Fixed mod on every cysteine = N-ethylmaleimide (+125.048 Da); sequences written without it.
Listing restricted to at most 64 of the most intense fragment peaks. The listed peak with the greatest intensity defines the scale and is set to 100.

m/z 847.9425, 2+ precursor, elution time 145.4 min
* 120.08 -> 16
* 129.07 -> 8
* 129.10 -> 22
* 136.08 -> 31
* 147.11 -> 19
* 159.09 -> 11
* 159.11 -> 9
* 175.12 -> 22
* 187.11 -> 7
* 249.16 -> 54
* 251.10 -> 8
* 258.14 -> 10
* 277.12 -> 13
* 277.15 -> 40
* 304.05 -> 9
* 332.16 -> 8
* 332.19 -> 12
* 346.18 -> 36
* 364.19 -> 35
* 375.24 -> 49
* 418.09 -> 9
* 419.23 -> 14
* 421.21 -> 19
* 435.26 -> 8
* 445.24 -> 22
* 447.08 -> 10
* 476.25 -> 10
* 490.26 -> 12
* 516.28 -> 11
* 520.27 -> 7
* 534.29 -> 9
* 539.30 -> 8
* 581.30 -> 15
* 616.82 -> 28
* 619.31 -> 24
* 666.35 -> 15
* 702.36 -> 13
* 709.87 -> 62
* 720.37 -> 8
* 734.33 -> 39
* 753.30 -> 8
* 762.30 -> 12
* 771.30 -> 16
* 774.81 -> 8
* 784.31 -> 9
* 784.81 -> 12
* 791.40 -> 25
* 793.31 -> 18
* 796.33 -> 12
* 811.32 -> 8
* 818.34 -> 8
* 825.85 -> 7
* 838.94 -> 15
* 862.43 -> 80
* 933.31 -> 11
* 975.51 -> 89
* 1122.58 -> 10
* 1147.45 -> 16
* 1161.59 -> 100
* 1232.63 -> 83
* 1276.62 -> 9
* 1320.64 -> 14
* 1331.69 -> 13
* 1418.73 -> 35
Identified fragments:
136.08 → immonium Y
159.09 → immonium W
159.11 → internal-SV-CO
175.12 → y1+
187.11 → internal-SV
249.16 → a2+
251.10 → internal-YS
258.14 → internal-SVA
277.15 → b2+
346.18 → b3-H2O+
364.19 → b3+
375.24 → y3+
421.21 → internal-YSVA
445.24 → b4-H2O+
490.26 → y4+
516.28 → b5-H2O+
534.29 → b5+
581.30 → y9++
616.82 → y10++
619.31 → y5+
666.35 → y11++
702.36 → b6-H2O+
709.87 → y12++
720.37 → b6+
734.33 → y6+
791.40 → y13++
838.94 → precursor-H2O++
862.43 → y7+
975.51 → y8+
1161.59 → y9+
1232.63 → y10+
1320.64 → b11+
1331.69 → y11+
1418.73 → y12+
Peptide candidates:
#1 IYSVAWLKDEDISR: 99%
Formula: C77H119N19O24
Calculated mass: 1693.8675 Da
Intensity explained: 76%
Backbone bonds with an ion: 12 of 13
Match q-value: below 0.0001
Protein's organism: Drosophila melanogaster
Order not fixed by the main ion series: I12-S13

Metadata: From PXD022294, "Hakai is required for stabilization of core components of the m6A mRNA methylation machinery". Sample: Drosophila melanogaster. Experimental condition: strain: S2R+; material: cells; genotype: control knockdown (lacZ dsRNA). The sample was digested using trypsin. Note that the data were acquired on Q Exactive Plus with HCD fragmentation.